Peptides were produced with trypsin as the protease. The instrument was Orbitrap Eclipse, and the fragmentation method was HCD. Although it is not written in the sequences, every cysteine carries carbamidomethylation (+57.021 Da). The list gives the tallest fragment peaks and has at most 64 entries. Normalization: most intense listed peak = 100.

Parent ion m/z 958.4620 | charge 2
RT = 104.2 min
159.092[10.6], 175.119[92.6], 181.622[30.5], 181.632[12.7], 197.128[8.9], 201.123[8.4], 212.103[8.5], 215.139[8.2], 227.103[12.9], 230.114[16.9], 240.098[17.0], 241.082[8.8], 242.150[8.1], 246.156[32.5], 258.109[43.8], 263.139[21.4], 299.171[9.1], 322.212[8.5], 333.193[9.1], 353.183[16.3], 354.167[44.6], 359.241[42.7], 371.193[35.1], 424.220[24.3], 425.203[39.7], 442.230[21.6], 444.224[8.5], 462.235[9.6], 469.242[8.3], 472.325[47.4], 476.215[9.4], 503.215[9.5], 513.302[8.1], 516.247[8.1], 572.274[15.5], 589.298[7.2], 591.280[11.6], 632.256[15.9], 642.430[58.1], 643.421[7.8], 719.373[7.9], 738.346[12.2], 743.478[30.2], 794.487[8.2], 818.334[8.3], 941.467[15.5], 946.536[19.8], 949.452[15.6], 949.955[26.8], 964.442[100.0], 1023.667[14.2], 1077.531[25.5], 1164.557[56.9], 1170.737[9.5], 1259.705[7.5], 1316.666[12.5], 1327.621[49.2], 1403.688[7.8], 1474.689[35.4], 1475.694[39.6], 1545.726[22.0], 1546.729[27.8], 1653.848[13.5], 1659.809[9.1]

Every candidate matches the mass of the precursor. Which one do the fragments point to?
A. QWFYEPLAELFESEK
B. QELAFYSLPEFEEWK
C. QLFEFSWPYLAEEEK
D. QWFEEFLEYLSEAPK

Option: B; peptide: QELAFYSLPEFEEWK. The b and y ion matches total 2 for A, 14 for B, 2 for C and 0 for D.

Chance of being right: 99%
What each peak is:
mz,ion
333.19,y2
462.24,y3
591.28,y4
738.35,y5
964.44,y7
1077.53,y8
1164.56,y9
1327.62,y10
1474.69,y11
1545.73,y12
258.11,b2
371.19,b3
442.23,b4
589.30,b5
444.22,y3-H2O
240.10,b2-H2O
241.08,b2-NH3
353.18,b3-H2O
354.17,b3-NH3
424.22,b4-H2O
425.20,b4-NH3
572.27,b5-NH3
230.11,a2
949.45,prec-H2O++
949.96,prec-NH3++
201.12,internal-SL
227.10,internal-PE
503.22,internal-PEFE
632.26,internal-PEFEE
818.33,internal-PEFEEW
159.09,imm W
1475.69,y11 iso1
1546.73,y12 iso1